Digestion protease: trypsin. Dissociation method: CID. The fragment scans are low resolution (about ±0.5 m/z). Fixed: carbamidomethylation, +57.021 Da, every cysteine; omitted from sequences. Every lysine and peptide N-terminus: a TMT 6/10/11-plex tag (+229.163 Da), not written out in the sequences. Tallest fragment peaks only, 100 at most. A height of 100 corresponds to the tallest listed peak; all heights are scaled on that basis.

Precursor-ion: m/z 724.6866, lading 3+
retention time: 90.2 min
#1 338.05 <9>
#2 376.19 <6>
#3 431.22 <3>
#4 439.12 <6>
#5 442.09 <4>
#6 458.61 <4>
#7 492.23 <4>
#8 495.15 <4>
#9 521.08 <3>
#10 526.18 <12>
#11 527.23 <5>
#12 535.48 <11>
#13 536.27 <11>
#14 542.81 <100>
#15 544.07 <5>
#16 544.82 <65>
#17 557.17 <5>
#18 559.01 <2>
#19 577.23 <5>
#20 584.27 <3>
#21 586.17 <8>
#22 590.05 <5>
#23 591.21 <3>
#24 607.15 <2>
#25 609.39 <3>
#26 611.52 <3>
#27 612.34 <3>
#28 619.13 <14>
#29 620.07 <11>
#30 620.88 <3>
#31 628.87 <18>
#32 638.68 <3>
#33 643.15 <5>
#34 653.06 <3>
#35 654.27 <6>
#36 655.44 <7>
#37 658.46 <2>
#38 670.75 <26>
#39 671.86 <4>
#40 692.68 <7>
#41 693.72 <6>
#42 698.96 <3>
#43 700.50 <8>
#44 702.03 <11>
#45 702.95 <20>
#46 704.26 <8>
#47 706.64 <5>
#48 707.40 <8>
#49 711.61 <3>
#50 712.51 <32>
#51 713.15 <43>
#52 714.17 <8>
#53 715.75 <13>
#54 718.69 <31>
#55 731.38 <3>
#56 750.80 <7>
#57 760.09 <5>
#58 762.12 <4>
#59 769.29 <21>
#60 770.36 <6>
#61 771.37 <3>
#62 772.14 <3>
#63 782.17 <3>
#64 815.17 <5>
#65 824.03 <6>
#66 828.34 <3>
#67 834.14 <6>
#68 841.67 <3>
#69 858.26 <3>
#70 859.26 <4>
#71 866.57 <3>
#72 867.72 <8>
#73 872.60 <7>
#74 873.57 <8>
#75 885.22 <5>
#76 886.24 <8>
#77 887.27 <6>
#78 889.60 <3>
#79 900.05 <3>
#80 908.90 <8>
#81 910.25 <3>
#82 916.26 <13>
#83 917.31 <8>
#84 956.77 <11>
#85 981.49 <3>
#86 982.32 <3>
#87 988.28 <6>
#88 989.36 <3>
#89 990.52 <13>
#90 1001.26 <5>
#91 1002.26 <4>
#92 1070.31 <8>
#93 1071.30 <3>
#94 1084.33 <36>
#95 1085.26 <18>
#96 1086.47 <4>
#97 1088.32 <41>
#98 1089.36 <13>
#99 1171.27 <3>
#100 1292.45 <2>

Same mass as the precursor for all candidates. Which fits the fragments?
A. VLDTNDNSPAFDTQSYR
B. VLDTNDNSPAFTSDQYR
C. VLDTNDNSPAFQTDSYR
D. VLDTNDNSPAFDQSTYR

D, that is, VLDTNDNSPAFDQSTYR. The b and y ions that match come to 18 for A, 17 for B, 17 for C and 20 for D.

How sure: 0.99
Peak labels:
542.81  y9(2+)
544.82  b8(2+)
1088.32  b8
1084.33  y9
718.69  precursor-H2O(3+)
769.29  y6
628.87  b10(2+)
1085.26  y9 M+1
1089.36  b8 M+1
990.52  b16-H2O(2+)
916.26  y7
526.18  y4
338.05  y2
586.17  y10(2+)
700.50  y12(2+)
867.72  b14(2+)
908.90  b15-H2O(2+)
1070.31  b8-H2O
917.31  y7 M+1
654.27  y5
770.36  y6 M+1
439.12  y3
527.23  y4 M+1
643.15  y11(2+)
557.17  b3
1071.30  b8-H2O M+1